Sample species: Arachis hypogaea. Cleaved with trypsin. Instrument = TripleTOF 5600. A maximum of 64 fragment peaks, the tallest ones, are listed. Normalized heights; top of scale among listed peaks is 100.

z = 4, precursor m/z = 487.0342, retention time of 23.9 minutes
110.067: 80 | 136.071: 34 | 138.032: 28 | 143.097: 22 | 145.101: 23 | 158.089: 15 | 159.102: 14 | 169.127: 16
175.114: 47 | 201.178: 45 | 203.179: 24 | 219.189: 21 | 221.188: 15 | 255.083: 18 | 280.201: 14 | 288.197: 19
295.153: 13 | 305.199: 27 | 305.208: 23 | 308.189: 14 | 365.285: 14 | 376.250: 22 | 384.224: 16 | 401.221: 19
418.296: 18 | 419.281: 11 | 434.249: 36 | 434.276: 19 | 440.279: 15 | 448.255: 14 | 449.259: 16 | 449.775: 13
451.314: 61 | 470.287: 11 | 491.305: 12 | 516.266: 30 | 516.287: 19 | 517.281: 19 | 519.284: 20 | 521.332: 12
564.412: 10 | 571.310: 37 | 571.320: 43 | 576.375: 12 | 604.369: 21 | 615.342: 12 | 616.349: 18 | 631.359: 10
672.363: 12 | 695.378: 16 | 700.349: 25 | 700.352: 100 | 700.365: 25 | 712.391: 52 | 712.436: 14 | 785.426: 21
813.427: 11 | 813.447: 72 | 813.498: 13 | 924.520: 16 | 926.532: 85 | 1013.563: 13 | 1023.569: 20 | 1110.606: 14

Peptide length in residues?
A total of 14 residues.

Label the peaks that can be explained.
y4	516.27
y5 +V	615.34
y6 +P	712.39
b1 +[iTRAQ8plex]-E	434.25
b2 +H	571.31
b3 +E	700.35
b4 +I	813.45
b5 +L	926.53
b6 +P	1023.57
y2-17	295.15
a3	672.36

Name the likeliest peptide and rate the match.
[iTRAQ8plex]-EHEILPPLPVGFHR - firm

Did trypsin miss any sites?
None present.

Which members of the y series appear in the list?
y4, y5 and y6.